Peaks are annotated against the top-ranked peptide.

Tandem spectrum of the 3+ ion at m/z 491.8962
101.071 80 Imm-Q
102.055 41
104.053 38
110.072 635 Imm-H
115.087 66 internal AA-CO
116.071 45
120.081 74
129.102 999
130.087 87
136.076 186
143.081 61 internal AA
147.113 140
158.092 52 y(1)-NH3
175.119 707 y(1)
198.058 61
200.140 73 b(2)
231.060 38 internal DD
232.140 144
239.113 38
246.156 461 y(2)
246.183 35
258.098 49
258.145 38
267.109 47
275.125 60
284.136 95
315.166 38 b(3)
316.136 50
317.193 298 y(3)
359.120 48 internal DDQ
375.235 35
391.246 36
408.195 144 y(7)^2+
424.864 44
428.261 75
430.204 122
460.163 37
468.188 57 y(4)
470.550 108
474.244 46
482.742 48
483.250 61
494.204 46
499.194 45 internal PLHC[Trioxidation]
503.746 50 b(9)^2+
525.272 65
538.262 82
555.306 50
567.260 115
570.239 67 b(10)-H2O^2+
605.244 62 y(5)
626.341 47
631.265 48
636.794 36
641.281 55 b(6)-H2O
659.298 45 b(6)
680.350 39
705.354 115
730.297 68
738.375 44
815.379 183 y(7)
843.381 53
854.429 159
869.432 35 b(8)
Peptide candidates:
1. AKDDQTPLHC[Trioxidation]AAR (highly likely, 90%)
Mods: trioxidation on C10
Calculated monoisotopic mass: 1472.6678 Da
Error: -0.7 ppm
Bonds covered: 8 of 12
Source protein: Ankyrin-1 (Ank1, Q02357)
Residues: 463-475
Observed mass: 1472.667 Da
Residues the ladder does not order: A1-K2, D4-T6, P7-L8

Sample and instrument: Source organism: Mus musculus. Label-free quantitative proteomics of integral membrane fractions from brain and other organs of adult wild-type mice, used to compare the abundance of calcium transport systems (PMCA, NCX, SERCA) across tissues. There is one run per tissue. The sample: genotype: wild type; material: lung; extract: integral membrane fraction (carbonate-extracted); time: adult. The proteins were cleaved with trypsin.